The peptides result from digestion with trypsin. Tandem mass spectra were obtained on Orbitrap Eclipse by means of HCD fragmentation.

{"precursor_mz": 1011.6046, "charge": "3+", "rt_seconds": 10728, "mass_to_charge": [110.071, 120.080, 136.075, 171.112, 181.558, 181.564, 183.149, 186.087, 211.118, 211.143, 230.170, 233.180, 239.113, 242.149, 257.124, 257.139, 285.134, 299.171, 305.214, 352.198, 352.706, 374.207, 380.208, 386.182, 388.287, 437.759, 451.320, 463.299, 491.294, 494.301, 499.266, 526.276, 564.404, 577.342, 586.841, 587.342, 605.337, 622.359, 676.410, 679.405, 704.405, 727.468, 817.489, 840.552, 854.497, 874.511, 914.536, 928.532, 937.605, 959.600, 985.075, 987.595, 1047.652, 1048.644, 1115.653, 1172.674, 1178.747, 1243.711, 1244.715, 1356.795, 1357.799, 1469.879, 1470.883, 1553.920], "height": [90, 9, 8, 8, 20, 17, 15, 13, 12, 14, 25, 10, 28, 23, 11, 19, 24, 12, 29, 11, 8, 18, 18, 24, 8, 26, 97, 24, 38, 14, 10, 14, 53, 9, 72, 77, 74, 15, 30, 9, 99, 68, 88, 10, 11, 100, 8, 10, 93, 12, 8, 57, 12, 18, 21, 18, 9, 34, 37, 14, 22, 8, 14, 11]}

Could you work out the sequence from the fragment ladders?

Precursor m/z = 1011.6046, charge = 3+, neutral mass = 3031.792 Da.

y series, read from the C-terminus, starting from water plus a proton (19.018):
y1 451.320: +432.302 = K(+304.21)
y2 564.404: +113.084 = L/I
y3 727.468: +163.064 = Y
y4 840.552: +113.084 = L/I
y5 937.605: +97.053 = P
y7 1178.747: +241.142 = a gap (could be L/I + Q, in either order)
Remainder from the last y ion to MH+: 1854.05 = residues left unassigned

From the N-terminus, the b series, with one proton (1.007) as its origin:
b1 491.294: +490.287 = W with the terminal +304.21
b2 605.337: +114.043 = N
b3 704.405: +99.068 = V
b4 817.489: +113.084 = L/I
b5 874.511: +57.022 = G
b6 987.595: +113.084 = L/I
b7 1115.653: +128.058 = Q
b8 1172.674: +57.021 = G
b9 1243.711: +71.037 = A
b10 1356.795: +113.084 = L/I
b11 1469.879: +113.084 = L/I

Between the cleavages of b 1469.879 and y 1178.747, by the precursor mass: 385.18 = residues left unassigned

Combined: (tmtpro)-WNVLGLQGALL<385.18><241.142>PLYLK(tmtpro). These steps give only the mass of each gap. Leu and Ile weigh the same, so both are written L.

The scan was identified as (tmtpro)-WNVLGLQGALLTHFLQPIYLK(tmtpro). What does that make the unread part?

385.18: THF, 385.175 by calculation
241.142: LQ, 241.143 by calculation
Peptide mass: 3031.787 Da (calculated).

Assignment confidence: 99%
Peak annotations: [(110.07, "Imm-H"), (120.08, "Imm-F"), (136.08, "Imm-Y"), (171.11, "int LG"), (183.15, "int PI-CO"), (186.09, "int QG"), (211.12, "int TH-CO"), (211.14, "int PI"), (239.11, "int TH"), (242.15, "int LQ"), (257.12, "int QGA"), (257.14, "int HF-CO"), (285.13, "int HF"), (299.17, "int GLQ"), (305.21, "whole tag"), (352.20, "int LTH"), (374.21, "int PIY"), (386.18, "int THF"), (451.32, "y1+"), (463.30, "a1+"), (491.29, "b1+"), (499.27, "int LTHF"), (526.28, "int HFLQ"), (564.40, "y2+"), (577.34, "a2+"), (605.34, "b2+"), (676.41, "a3+"), (704.41, "b3+"), (727.47, "y3+"), (817.49, "b4+"), (840.55, "y4+"), (854.50, "b13++"), (874.51, "b5+"), (937.61, "y5+"), (959.60, "a6+"), (987.60, "b6+"), (1048.64, "y6-NH3+"), (1115.65, "b7+"), (1172.67, "b8+"), (1178.75, "y7+"), (1243.71, "b9+"), (1244.72, "b9+ M+1"), (1356.80, "b10+"), (1357.80, "b10+ M+1"), (1469.88, "b11+"), (1470.88, "b11+ M+1")]